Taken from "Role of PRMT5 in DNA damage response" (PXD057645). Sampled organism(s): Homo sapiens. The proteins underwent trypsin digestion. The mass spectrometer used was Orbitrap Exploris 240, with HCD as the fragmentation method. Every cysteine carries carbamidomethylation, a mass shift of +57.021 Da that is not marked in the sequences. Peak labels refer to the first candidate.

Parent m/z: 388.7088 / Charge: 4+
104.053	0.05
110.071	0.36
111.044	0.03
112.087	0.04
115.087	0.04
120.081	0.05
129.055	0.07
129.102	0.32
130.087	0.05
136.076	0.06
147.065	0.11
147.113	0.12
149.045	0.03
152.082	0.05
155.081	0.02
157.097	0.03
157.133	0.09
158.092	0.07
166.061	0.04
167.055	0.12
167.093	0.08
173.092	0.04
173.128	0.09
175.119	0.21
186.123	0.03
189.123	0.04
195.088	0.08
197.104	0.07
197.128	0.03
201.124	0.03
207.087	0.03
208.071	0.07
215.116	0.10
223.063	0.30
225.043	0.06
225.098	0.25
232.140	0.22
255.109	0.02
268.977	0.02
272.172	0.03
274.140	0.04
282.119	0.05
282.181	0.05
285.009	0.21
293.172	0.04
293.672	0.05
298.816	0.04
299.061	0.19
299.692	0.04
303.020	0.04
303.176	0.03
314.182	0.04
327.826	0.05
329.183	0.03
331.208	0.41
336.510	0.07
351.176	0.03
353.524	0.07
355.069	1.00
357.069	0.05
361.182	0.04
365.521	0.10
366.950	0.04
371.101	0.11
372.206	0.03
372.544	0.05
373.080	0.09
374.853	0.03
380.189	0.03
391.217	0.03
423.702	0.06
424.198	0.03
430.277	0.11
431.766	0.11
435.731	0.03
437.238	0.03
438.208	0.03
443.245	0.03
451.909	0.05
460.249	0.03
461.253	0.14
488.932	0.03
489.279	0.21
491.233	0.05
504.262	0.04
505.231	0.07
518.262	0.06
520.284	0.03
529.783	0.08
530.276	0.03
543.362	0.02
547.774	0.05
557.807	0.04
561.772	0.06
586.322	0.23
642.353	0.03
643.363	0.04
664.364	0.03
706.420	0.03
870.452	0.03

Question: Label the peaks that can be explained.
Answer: y1 (175.119), y2 (232.140), y3 (331.208), y4 (430.277), y5 (543.362), y6 (706.420), y7²⁺ (431.766), y8²⁺ (489.279), y9²⁺ (557.807), y9³⁺ (372.206), y10²⁺ (586.322), y10³⁺ (391.217), y12²⁺ (664.364), y12³⁺ (443.245), y13³⁺ (488.932), y13⁴⁺ (366.950), b2 (225.098), b3 (282.119), b5 (438.208), b8²⁺ (423.702), b9²⁺ (505.231), b10²⁺ (561.772), b10³⁺ (374.853), y1-NH3 (158.092), y2-NH3 (215.116), y3-NH3 (314.182), b2-H2O (207.087), a2 (197.104), int. HGVG (351.176), imm. H (110.071), imm. R-NH3 (112.087), imm. Y (136.076)

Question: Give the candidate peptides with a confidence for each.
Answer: SHGVGHDRYLVVGR (0.99)